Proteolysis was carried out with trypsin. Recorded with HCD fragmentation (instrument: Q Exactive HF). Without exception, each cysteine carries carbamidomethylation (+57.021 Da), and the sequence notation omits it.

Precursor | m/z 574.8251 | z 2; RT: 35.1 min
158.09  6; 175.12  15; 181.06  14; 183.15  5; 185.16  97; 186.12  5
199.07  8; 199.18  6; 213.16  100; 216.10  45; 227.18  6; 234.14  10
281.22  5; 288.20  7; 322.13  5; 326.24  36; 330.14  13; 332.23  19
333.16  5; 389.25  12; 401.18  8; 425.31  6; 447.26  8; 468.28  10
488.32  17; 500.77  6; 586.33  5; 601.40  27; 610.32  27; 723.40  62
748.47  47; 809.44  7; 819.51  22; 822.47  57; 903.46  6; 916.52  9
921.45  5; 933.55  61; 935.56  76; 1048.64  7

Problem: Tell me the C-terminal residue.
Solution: R = arginine.

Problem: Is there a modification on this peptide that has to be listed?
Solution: Yes. Mods: hydroxyisobutyrylation on K8.

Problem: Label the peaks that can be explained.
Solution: y1-NH3 (158.09), y1 (175.12), b2-NH3 (199.07), b2 (216.10), b3 (330.14), int NAF (333.16), y2 (389.25), b4 (401.18), y3 (488.32), y4 (601.40), y5 (748.47), y6 (819.51), y7-NH3 (916.52), y7 (933.55)

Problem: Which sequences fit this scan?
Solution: SQNAFLVK[hydroxyisobutyryl]R (prob. 90%)

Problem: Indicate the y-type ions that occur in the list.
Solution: y1, y2, y3, y4, y5, y6 and y7.

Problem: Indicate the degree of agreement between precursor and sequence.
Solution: Expected m/z 574.8248; deviation +0.6 ppm.

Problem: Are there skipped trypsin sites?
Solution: No missed cleavages.

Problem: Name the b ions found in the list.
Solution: b2, b3 and b4.